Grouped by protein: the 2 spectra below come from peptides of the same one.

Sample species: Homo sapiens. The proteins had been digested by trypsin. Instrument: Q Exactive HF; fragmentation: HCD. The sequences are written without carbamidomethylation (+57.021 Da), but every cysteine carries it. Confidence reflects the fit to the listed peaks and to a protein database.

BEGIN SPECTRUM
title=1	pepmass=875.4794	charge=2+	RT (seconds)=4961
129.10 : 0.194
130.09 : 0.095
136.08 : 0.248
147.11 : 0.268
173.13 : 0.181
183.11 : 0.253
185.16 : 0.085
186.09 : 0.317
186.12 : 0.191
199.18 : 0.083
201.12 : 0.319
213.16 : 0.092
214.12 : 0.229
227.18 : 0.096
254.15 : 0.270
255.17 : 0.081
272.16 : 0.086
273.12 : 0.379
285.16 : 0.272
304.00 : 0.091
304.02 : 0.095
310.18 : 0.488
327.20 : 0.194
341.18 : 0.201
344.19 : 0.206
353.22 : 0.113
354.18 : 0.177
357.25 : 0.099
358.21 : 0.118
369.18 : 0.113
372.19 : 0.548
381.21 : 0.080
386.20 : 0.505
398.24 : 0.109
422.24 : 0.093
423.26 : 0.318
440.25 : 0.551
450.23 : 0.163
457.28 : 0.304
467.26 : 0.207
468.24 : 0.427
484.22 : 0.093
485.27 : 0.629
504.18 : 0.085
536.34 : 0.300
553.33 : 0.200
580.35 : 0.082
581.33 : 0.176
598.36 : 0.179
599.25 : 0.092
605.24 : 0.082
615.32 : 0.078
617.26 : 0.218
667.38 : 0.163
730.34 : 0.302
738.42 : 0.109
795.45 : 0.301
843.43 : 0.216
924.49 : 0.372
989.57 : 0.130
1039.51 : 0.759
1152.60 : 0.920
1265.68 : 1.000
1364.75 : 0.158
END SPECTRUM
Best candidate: LSANVLLDEGAMLLYK
Conf.: high
Ion assignments:
- 129.10: y(1)-H2O
- 130.09: y(1)-NH3
- 136.08: immonium Y
- 147.11: y(1)
- 173.13: a(2)
- 183.11: b(2)-H2O
- 185.16: internal-VL-CO
- 186.09: internal-AN
- 186.12: internal-NV-CO
- 199.18: internal-LL-CO
- 201.12: b(2)
- 213.16: internal-VL
- 214.12: internal-NV
- 227.18: internal-LL
- 254.15: b(3)-H2O
- 272.16: b(3)
- 273.12: internal-SAN
- 285.16: internal-ANV
- 310.18: y(2)
- 327.20: internal-NVL
- 358.21: a(4)
- 369.18: b(4)-NH3
- 372.19: internal-SANV
- 386.20: b(4)
- 398.24: internal-ANVL
- 423.26: y(3)
- 457.28: a(5)
- 467.26: b(5)-H2O
- 468.24: b(5)-NH3
- 485.27: b(5)
- 536.34: y(4)
- 580.35: b(6)-H2O
- 581.33: b(6)-NH3
- 598.36: b(6)
- 667.38: y(5)
- 738.42: y(6)
- 795.45: y(7)
- 924.49: y(8)
- 1039.51: y(9)
- 1152.60: y(10)
- 1265.68: y(11)
- 1364.75: y(12)

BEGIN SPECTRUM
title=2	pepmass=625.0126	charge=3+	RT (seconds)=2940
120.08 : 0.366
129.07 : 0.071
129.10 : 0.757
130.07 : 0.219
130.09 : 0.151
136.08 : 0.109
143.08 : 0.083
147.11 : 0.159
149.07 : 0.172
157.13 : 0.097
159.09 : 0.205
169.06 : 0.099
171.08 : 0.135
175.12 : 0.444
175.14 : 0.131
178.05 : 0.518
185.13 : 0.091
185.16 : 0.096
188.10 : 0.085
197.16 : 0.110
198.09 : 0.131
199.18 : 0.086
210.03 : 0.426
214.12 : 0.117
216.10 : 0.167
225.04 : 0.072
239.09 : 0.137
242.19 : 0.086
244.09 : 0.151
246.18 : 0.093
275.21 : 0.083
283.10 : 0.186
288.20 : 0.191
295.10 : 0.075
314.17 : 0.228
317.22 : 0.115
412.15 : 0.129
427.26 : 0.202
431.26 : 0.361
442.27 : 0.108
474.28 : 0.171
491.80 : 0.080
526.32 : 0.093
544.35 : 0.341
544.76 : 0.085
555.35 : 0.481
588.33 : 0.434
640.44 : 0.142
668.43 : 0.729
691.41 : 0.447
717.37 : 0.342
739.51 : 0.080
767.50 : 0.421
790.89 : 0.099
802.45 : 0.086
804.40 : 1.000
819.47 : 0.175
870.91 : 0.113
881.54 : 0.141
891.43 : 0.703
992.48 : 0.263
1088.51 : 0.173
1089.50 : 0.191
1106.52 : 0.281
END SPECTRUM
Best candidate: KLAEILVNTSSENWIR
Conf.: high
Ion assignments:
- 157.13: internal-LA-CO
- 159.09: immonium W
- 175.12: y(1)
- 185.13: internal-LA
- 188.10: internal-NT-CO
- 198.09: internal-NT-H2O
- 214.12: internal-VN
- 216.10: internal-NT
- 242.19: b(2)
- 244.09: internal-EN
- 288.20: y(2)
- 314.17: internal-LAE
- 427.26: internal-LAEI
- 442.27: b(4)
- 474.28: y(3)
- 491.80: b(9)++
- 544.76: y(9)-H2O++
- 555.35: b(5)
- 588.33: y(4)
- 640.44: a(6)
- 668.43: b(6)
- 717.37: y(5)
- 739.51: a(7)
- 767.50: b(7)
- 804.40: y(6)
- 881.54: b(8)
- 891.43: y(7)
- 992.48: y(8)
- 1088.51: y(9)-H2O
- 1089.50: y(9)-NH3
- 1106.52: y(9)

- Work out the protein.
  NACHT, LRR and PYD domains-containing protein 7 (NLRP7, Q8WX94).

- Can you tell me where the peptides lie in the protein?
  KLAEILVNTSSENWIR (53-68), LSANVLLDEGAMLLYK (796-811).

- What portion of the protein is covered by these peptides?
  The peptides include 32 of the 980 residues of the protein (3%).